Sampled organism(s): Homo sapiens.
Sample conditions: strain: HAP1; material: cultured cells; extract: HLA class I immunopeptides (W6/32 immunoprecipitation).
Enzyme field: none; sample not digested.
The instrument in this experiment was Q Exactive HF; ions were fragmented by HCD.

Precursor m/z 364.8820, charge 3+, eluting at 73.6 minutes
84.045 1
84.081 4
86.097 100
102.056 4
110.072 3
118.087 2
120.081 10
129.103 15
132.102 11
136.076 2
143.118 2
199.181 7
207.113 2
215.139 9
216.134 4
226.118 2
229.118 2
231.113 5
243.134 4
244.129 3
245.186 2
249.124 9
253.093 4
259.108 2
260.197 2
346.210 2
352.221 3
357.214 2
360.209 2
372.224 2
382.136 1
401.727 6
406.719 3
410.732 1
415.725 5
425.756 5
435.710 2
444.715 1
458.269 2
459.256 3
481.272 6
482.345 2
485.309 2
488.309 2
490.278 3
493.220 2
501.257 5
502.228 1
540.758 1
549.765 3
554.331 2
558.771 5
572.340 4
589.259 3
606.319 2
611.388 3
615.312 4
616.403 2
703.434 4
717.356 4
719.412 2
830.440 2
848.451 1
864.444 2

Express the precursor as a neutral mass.
By the relation M = (m/z − 1.00728) × 3, M is 1091.624 Da.

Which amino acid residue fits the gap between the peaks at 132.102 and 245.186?
Here the gap is 113.084, a match for leucine or isoleucine (L/I) with its residue mass of 113.084.

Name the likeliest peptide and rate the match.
{"LEFSKDKIL": "high"}

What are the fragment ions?
84.045 -> imm(E-H2O) | 84.081 -> imm(K-NH3) | 86.097 -> imm(L/I) | 102.056 -> imm(E) | 120.081 -> imm(F) | 132.102 -> y1 | 215.139 -> a2 | 216.134 -> int. SK | 243.134 -> b2 | 244.129 -> int. KD | 245.186 -> y2 | 352.221 -> y6^2 | 357.214 -> int. DKI | 372.224 -> int. KDK | 415.725 -> b7-H2O^2 | 425.756 -> y7^2 | 459.256 -> int. SKDK | 481.272 -> b8^2 | 485.309 -> int. KDKI | 488.309 -> y4 | 490.278 -> y8^2 | 616.403 -> y5 | 703.434 -> y6 | 830.440 -> b7-H2O | 848.451 -> b7